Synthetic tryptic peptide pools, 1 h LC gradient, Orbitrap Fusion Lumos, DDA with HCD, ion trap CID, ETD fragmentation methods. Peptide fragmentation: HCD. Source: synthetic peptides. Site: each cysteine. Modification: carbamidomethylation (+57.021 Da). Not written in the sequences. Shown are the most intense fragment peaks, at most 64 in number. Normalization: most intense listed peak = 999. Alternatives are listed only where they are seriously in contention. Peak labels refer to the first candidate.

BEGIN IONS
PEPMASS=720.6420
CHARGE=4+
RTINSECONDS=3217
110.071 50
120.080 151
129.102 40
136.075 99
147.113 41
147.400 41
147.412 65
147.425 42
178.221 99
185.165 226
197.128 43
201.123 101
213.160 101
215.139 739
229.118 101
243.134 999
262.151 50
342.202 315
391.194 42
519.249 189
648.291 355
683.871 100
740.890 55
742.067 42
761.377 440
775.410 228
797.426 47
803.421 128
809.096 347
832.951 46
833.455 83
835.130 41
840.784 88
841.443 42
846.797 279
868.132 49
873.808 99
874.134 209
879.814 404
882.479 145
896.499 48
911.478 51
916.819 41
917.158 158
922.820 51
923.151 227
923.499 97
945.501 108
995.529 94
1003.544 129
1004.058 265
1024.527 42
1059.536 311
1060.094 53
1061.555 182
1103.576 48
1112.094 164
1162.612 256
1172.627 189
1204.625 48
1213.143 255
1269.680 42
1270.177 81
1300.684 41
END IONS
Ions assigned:
262.151  y2+ +SR
391.194  y3+ +E
519.249  y4+ +Q
648.291  y5+ +E
761.377  y6+ +L
945.501  y8+ +AL
1059.536  y9+ +N
1172.627  y10+ +L
1300.684  y11+ +Q
896.499  y15++
1004.058  y17++ +SQ
1061.555  y18++ +D
1112.094  y19++ +T
1162.612  y20++ +T
775.410  y20+++
1213.143  y21++ +T
809.096  y21+++
1269.680  y22++ +L
846.797  y22+++
879.814  y23+++ +V
922.820  y24+++ +E
243.134  b2+ +IE
342.202  b3+ +V
1003.544  b18++
1060.094  b19++ +L
995.529  y17-NH3++
1103.576  y19-NH3++
1204.625  y21-NH3++
215.139  a2+
185.165  int(VL-CO)
201.123  int(EV-CO)
213.160  int(VL)
229.118  int(EV)
110.071  imm(H)
1270.177  y22++ isotope
Peptide call: IEVLTTTDSQKLLHQLNALLEQESR (99%)
Formula: C124H211N35O43; Error: -0.4 ppm; Matched intensity: 75%; Cleavages seen: 19 of 24